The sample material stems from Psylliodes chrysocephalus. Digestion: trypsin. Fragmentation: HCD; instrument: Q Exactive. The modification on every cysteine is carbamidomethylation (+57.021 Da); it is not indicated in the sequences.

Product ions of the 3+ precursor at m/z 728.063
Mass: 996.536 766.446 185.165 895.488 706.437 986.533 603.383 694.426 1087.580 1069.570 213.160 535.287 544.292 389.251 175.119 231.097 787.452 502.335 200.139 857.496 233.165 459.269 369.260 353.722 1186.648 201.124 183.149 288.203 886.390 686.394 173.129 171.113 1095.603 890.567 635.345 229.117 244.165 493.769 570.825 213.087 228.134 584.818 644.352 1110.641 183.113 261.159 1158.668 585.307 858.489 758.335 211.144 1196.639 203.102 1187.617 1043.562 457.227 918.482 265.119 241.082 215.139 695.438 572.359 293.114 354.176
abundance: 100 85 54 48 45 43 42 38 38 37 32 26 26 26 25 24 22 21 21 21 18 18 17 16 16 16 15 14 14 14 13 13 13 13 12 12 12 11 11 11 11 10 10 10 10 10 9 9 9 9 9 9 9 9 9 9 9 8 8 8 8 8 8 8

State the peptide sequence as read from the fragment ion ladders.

The precursor m/z of 728.063 at charge 3+ translates to a neutral mass of 2181.167 Da.

Start at 19.018 (water plus a proton) and follow the y series from the C-terminus:
y1 175.119: +156.101 = R
y2 288.203: +113.084 = L/I
y3 389.251: +101.048 = T
y4 502.335: +113.084 = L/I
y5 603.383: +101.048 = T
y6 766.446: +163.063 = Y
y7 895.488: +129.042 = E
y8 996.536: +101.048 = T
y9 1095.603: +99.067 = V
The last y ion falls 1086.57 short of MH+, which corresponds to an unassigned stretch

b series from the N-terminal end, starting value H+ (1.007):
b2 213.160: +212.153 = a gap that may be L/I + V (this step gives no order)
b3 369.260: +156.100 = R
b(n) 694.426: +325.166 = an unassigned stretch
b(n) 857.496: +163.070 = Y
b(n) 986.533: +129.037 = E
b(n) 1087.580: +101.047 = T
b(n) 1186.648: +99.068 = V

So far the sequence reads <212.153>R<325.166>YETVTEYTLTLR, with masses in place of the unread parts. I and L are not distinguished.

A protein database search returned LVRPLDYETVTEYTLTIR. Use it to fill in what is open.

212.153 Da is LV, whose residues add up to 212.152.
325.166 Da is PLD, whose residues add up to 325.164.
Peptide mass: 2181.168 Da (calculated).

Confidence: firm
Annotated peaks: {"173.129": "int. TV-CO", "175.119": "y1", "183.113": "int. TV-H2O", "183.149": "int. PL-CO", "185.165": "a2", "201.124": "int. TV", "203.102": "int. ET-CO", "211.144": "int. PL", "213.087": "int. ET-H2O", "213.160": "b2", "215.139": "int. TL", "229.117": "int. LD", "231.097": "int. ET", "265.119": "int. YT", "288.203": "y2", "293.114": "int. YE", "369.260": "b3", "389.251": "y3", "493.769": "b8^2+", "502.335": "y4", "535.287": "b9-H2O^2+", "544.292": "b9^2+", "584.818": "b10-H2O^2+", "603.383": "y5", "635.345": "b11-H2O^2+", "644.352": "b11^2+", "694.426": "b6", "766.446": "y6", "857.496": "b7", "895.488": "y7", "986.533": "b8", "996.536": "y8", "1069.570": "b9-H2O", "1087.580": "b9", "1095.603": "y9", "1186.648": "b10"}